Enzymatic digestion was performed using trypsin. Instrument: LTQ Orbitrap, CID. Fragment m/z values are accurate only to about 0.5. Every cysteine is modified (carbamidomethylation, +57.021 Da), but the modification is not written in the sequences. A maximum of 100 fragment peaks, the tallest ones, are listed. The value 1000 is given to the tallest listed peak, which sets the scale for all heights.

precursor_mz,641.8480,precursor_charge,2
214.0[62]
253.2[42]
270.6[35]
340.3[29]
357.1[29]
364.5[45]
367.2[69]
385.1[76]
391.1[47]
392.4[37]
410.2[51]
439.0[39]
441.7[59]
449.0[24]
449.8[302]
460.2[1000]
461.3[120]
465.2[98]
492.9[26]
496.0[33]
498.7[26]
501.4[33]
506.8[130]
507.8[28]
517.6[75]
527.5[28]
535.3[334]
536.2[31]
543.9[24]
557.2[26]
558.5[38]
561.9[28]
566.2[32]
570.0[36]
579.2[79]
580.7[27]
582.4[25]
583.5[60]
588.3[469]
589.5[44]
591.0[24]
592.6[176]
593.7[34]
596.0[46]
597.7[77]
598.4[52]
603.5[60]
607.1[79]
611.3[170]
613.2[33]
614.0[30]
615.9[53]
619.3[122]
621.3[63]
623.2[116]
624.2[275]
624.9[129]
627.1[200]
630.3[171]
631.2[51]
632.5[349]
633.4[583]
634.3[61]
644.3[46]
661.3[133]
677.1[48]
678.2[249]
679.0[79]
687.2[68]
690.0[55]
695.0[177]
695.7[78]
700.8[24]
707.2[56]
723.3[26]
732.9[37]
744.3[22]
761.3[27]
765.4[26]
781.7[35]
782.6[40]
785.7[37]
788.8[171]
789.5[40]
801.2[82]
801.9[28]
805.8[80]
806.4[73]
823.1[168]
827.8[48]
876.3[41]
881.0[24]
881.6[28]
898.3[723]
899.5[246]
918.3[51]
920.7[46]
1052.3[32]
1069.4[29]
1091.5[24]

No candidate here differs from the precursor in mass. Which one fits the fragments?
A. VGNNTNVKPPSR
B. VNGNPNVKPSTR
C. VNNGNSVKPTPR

VNGNPNVKPSTR, choice B. How many b and y ions does each candidate match? 6 for A, 16 for B and 10 for C.

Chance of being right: 99%
Identified fragments: 460.2 is y4, 588.3 is y5, 687.2 is y6, 801.2 is y7, 898.3 is y8, 449.8 is y8++, 506.8 is y9++, 1069.4 is y10, 535.3 is y10++, 592.6 is y11++, 214.0 is b2, 385.1 is b4, 596.0 is b6, 695.0 is b7, 823.1 is b8, 465.2 is b5-NH3, 677.1 is b7-H2O, 678.2 is b7-NH3, 632.5 is prec-H2O++, 461.3 is y4 isotope, 679.0 is b7-NH3 isotope, 899.5 is y8 isotope